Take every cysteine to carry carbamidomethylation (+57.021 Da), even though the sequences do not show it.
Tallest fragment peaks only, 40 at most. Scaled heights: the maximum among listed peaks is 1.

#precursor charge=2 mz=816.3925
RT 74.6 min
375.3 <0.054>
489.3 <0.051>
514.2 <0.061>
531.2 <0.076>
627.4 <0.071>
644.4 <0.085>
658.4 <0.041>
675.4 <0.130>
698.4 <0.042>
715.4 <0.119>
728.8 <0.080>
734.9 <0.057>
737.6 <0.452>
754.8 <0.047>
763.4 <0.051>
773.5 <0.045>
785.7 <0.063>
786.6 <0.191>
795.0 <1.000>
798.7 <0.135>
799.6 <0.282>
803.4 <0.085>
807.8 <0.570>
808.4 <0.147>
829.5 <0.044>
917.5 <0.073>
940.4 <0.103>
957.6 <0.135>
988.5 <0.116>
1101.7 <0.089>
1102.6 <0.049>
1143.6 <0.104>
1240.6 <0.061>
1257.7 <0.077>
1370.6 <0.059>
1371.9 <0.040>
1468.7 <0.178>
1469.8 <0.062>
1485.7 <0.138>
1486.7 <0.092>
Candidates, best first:
#1 (carb)-DRSEIANQWNLDK (fairly confident)
Mods: carbamylation on the N-terminus
Molecular formula: C68H106N22O25
Theoretical neutral mass: 1630.7699 Da
Explained intensity: 58%
Backbone bonds with an ion: 10 of 12
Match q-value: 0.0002
Protein's organism: Bacillus subtilis
Precursor neutral mass: 1630.770 Da
Peak identities: y3 at 375.3, y4 at 489.3, b4-17 at 514.2, b4 at 531.2, b5-17 at 627.4, b5 at 644.4, y5-17 at 658.4, y5 at 675.4, b6-17 at 698.4, b6 at 715.4, y12^2 at 737.6, y6 at 803.4, precursor-18^2 at 807.8, b7 at 829.5, y7 at 917.5, b8 at 957.6, y8 at 988.5, y9 at 1101.7, y9 13C at 1102.6, b9 at 1143.6, b10-17 at 1240.6, b10 at 1257.7, b11 at 1370.6, b12-17 at 1468.7, b12-17 13C at 1469.8, b12 at 1485.7, b12 13C at 1486.7

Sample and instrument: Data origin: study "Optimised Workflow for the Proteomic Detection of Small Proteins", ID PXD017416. This sample is of Bacillus subtilis subsp. subtilis str. 168 origin. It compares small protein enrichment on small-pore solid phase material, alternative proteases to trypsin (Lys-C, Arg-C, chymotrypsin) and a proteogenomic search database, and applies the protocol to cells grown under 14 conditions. Sample details: strain: 168 trp+; material: cells; extract: Lys-C digest; method: LTQ Orbitrap Elite, CID. Digested with trypsin. How were the ions fragmented? By CID. Fragment tolerance: 0.5 m/z.